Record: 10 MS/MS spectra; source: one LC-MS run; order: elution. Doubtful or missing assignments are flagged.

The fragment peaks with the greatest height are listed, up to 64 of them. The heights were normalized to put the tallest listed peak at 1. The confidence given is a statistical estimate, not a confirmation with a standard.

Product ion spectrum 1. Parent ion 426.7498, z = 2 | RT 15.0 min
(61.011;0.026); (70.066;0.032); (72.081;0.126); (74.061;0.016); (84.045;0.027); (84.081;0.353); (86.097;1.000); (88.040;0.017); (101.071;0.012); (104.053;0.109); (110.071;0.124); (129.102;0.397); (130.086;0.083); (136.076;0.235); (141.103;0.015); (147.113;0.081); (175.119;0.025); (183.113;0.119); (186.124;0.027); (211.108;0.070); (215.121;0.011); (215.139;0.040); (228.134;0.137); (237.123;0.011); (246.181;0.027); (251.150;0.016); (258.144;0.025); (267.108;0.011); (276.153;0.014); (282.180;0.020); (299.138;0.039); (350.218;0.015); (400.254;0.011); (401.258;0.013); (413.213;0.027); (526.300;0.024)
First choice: LNVIHEK
Confidence: 0.90
Monoisotopic mass: 851.4865 Da
Error: -1.7 ppm
Bonds covered: 5 of 6
Ion assignments: 72.08 V immonium | 84.05 E-18 immonium | 84.08 K-17 immonium | 86.10 L/I immonium | 110.07 H immonium | 129.10 y(1)-18 | 130.09 y(1)-17 | 147.11 y(1) | 211.11 b(2)-17 | 228.13 b(2) | 251.15 internal IH | 258.14 y(2)-18 | 267.11 internal HE | 276.15 y(2) | 350.22 internal VIH | 413.21 y(3) | 526.30 y(4)

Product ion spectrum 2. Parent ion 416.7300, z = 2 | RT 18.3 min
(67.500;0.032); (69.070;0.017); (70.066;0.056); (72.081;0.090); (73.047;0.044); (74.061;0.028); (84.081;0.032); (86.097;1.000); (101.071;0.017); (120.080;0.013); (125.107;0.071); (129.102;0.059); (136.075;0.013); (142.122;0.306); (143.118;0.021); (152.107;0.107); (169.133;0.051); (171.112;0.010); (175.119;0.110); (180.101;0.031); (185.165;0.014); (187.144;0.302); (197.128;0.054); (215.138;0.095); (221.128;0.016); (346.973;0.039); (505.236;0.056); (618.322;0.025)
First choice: LTISNER
Confidence: 0.40
Alternatives: another sequence or form, 0.60
Ion assignments: 74.06 T immonium | 86.10 L/I immonium | 175.12 y(1) | 187.14 a(2) | 197.13 b(2)-18 | 215.14 b(2) | 505.24 y(4) | 618.32 y(5)

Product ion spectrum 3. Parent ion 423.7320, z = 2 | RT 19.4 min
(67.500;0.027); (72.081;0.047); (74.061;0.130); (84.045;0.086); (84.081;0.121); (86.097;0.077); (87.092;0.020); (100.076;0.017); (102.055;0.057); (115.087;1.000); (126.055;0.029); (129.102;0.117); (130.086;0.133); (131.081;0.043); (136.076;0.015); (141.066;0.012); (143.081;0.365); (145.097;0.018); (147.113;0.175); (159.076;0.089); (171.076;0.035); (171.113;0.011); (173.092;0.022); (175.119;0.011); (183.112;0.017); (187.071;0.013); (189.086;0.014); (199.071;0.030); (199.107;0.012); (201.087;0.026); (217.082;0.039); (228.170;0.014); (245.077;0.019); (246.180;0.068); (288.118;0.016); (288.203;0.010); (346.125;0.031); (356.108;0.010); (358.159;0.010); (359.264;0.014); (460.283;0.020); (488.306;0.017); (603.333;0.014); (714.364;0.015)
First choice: AATDEIVK
Confidence: 0.95
Monoisotopic mass: 845.4494 Da
Error: -0.0 ppm
Bonds covered: 6 of 7
Ion assignments: 72.08 V immonium | 74.06 T immonium | 84.05 E-18 immonium | 84.08 K-17 immonium | 86.10 L/I immonium | 102.06 E immonium | 115.09 a(2) | 129.10 y(1)-18 | 130.09 y(1)-17 | 143.08 b(2) | 145.10 internal AT-28 | 147.11 y(1) | 173.09 internal AT | 189.09 internal TD-28 | 199.07 internal TD-18 | 217.08 internal TD | 228.17 y(2)-18 | 245.08 internal DE | 246.18 y(2) | 288.12 internal ATD | 346.13 internal TDE | 358.16 internal DEI | 359.26 y(3) | 488.31 y(4) | 603.33 y(5)

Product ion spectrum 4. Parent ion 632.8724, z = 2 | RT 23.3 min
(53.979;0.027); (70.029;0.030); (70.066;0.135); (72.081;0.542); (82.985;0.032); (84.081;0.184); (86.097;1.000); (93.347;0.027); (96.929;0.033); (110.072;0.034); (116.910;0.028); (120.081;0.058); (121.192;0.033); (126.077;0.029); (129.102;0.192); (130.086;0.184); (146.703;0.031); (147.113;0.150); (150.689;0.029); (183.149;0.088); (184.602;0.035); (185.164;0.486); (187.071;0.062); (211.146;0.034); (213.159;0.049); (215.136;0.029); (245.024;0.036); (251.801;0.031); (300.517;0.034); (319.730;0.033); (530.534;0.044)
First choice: no confident match

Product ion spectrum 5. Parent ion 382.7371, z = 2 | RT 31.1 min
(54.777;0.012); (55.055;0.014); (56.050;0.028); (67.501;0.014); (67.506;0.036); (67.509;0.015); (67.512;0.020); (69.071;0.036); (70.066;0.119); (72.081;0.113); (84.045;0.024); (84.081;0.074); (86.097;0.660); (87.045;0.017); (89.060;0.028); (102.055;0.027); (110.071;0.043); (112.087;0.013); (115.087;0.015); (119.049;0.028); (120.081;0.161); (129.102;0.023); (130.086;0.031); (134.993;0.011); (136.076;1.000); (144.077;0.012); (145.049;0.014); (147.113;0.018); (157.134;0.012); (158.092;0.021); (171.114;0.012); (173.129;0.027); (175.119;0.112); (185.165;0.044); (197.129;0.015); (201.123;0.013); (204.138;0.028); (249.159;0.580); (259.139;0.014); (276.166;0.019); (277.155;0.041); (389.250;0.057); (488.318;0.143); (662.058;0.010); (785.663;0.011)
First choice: unidentified

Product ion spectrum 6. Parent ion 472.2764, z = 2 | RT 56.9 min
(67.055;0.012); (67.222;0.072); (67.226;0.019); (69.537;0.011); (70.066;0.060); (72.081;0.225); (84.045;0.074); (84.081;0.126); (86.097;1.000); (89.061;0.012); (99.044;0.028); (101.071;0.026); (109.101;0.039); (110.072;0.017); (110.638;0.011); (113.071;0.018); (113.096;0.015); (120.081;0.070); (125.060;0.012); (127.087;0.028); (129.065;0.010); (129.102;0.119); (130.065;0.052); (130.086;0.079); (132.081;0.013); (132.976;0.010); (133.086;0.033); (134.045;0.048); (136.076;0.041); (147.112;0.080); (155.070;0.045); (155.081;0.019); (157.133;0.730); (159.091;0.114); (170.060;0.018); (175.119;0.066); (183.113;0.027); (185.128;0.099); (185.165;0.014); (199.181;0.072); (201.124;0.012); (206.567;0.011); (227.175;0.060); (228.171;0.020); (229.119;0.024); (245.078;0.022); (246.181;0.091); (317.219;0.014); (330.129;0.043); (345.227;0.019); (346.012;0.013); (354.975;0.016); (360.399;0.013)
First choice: unassigned

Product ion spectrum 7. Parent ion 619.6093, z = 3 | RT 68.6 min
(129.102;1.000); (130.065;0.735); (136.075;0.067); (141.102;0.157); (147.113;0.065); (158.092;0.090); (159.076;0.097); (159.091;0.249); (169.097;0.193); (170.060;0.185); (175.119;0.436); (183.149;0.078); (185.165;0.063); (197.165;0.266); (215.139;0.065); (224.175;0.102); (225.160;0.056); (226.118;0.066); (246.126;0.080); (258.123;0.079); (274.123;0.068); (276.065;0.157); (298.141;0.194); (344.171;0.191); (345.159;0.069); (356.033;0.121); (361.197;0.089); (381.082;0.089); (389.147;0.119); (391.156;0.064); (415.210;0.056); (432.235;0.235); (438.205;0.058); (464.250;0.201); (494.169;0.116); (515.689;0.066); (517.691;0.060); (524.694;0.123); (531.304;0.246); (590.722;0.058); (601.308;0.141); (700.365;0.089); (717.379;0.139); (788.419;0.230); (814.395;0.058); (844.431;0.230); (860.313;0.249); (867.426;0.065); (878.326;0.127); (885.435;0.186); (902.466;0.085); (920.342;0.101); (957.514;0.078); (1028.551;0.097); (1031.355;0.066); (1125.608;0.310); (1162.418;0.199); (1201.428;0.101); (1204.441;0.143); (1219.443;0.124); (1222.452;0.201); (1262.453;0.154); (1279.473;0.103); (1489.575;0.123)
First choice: KDEAEPDPTEEPSEQR
Confidence: 0.55
Alternatives: another sequence or form, 0.45
Ion assignments: 158.09 y(1)-17 | 175.12 y(1) | 226.12 b(2)-18

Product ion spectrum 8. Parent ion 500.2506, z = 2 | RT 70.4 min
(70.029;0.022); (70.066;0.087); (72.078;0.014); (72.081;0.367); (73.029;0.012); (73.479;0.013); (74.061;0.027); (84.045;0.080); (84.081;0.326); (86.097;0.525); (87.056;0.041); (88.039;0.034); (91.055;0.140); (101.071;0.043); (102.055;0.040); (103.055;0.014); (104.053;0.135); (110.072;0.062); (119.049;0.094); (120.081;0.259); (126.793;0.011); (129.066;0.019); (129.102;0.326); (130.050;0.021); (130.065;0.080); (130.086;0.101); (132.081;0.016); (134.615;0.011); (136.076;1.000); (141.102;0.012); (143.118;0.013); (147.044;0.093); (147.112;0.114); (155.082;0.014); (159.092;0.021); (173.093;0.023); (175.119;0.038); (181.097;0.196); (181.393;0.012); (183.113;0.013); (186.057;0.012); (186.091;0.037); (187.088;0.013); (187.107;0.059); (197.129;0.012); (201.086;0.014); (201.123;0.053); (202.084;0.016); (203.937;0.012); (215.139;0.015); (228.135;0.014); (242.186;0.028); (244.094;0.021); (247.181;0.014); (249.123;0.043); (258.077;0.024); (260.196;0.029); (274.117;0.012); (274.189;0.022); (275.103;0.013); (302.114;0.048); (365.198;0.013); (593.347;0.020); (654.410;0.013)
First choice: no confident match

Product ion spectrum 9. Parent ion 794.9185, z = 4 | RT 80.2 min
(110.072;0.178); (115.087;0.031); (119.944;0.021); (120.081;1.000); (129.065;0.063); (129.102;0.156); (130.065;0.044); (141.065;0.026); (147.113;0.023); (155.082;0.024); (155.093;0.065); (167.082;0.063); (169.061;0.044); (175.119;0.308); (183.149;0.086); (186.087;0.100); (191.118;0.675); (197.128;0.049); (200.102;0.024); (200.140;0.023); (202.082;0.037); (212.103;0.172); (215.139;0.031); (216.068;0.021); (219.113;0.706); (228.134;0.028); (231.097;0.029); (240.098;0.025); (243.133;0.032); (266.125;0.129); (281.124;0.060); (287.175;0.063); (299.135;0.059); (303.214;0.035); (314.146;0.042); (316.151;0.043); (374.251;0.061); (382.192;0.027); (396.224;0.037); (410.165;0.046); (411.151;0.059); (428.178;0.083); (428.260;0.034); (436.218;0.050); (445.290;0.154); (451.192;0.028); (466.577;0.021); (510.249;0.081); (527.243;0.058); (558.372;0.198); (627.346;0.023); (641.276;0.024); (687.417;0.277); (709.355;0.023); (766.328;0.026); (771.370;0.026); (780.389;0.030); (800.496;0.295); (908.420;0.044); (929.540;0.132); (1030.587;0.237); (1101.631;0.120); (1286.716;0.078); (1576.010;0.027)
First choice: FALPNSEVMIHQPLGGAQGQATEIEIAAKR
Confidence: 0.90
Monoisotopic mass: 3175.6448 Da
Error: +0.0 ppm
Bonds covered: 12 of 29
Ion assignments: 110.07 H immonium | 120.08 F immonium | 129.07 internal GA | 175.12 y(1) | 186.09 internal QG | 191.12 a(2) | 200.10 internal AQ | 200.14 internal AK | 202.08 internal NS | 212.10 internal PN | 215.14 internal EI-28 | 219.11 b(2) | 228.13 internal LGG | 231.10 internal TE | 243.13 internal EI | 266.13 internal HQ | 281.12 internal PNS-18 | 299.14 internal PNS | 303.21 y(2) | 314.15 internal QGQ | 316.15 internal SEV | 374.25 y(3) | 382.19 internal MIH | 396.22 internal ALPN | 428.18 internal PNSE | 428.26 y(4)-17 | 445.29 y(4) | 510.25 internal MIHQ | 527.24 internal PNSEV | 558.37 y(5) | 687.42 y(6) | 800.50 y(7) | 929.54 y(8) | 1030.59 y(9) | 1101.63 y(10) | 1286.72 y(12)

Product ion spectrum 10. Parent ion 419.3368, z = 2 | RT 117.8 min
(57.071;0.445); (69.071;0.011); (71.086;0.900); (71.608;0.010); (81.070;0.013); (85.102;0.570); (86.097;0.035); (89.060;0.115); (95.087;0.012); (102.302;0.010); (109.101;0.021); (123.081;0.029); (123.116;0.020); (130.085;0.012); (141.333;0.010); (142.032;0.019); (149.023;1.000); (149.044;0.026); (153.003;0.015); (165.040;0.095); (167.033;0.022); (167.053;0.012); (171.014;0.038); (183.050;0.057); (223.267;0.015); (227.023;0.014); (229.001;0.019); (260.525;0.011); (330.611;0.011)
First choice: not identified

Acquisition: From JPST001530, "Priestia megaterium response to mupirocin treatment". Sampled organism(s): Priestia megaterium NBRC 15308 = ATCC 14581. Sample details: strain: NBRC 15308 (ATCC 14581). The protease used was trypsin. MS instrument: Q Exactive.